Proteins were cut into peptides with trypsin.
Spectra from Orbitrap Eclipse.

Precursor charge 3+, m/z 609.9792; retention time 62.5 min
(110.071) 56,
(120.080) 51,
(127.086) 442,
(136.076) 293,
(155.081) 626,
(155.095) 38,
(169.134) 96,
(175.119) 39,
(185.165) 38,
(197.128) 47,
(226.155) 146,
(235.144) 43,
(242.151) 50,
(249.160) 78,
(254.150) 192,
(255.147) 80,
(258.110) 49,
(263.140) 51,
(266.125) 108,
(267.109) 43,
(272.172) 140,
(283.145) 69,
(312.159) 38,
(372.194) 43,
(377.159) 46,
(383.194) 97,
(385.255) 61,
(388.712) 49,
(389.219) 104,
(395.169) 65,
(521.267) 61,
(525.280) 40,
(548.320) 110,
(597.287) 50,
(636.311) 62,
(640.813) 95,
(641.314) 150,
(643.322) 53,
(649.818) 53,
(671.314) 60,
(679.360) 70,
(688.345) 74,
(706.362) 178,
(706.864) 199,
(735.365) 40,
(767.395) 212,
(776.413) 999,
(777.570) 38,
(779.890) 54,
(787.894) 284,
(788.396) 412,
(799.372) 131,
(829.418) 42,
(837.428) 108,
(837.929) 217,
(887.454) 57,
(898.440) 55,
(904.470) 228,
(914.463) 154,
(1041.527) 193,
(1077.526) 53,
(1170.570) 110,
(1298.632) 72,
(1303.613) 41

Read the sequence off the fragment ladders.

From precursor m/z 609.9792 and charge 3+, the neutral mass comes to 1826.916 Da.

y ions read from the C-terminal end; the starting point is water plus a proton (19.018):
y1 175.119: +156.101 = R
y2 272.172: +97.053 = P
y3 385.255: +113.083 = L/I
y4 548.320: +163.065 = Y
y5 679.360: +131.040 = M
y6 776.413: +97.053 = P
y7 904.470: +128.057 = Q
y8 1041.527: +137.057 = H
y9 1170.570: +129.043 = E
y10 1298.632: +128.062 = Q
From the end of the y ladder to the whole peptide (MH+): 529.29 = a stretch of undetermined residues

The b ions, taken from the N-terminus, build up from a proton (1.007):
b2 155.081: +154.074 = possibly G + P (order not shown)
b3 254.150: +99.069 = V

Between the cleavages of b 254.150 and y 1298.632, by the precursor mass: 276.15 = possibly L/I + Y (order not shown)

These singly charged ions give only part of the sequence: <154.074>V<276.15>QEHQPMYLPR. I and L are not distinguished.

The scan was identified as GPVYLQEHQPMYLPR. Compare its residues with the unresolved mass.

GP accounts for the 154.074 gap (calc. 154.074).
YL accounts for the 276.15 gap (calc. 276.147).
The peptide's calculated mass is 1826.914 Da.

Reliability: confident
Peak labels: 110.071 = imm(H) | 127.086 = a2 | 136.076 = imm(Y) | 155.081 = b2 | 169.134 = int(PV-CO) | 175.119 = y1 | 197.128 = int(PV) | 226.155 = a3 | 235.144 = int(VY-CO) | 242.151 = int(LQ) | 254.150 = b3 | 255.147 = y2-NH3 | 258.110 = int(QE) | 263.140 = int(VY) | 266.125 = int(HQ) | 267.109 = int(EH) | 272.172 = y2 | 377.159 = int(QEH-H2O) | 385.255 = y3 | 388.712 = y6++ | 395.169 = int(QEH) | 521.267 = y8++ | 548.320 = y4 | 640.813 = b11++ | 649.818 = y10++ | 679.360 = y5 | 706.362 = y11++ | 706.864 = y11++ isotope | 776.413 = y6 | 787.894 = y12++ | 788.396 = y12++ isotope | 837.428 = y13++ | 837.929 = y13++ isotope | 904.470 = y7 | 914.463 = precursor++ | 1041.527 = y8 | 1170.570 = y9 | 1298.632 = y10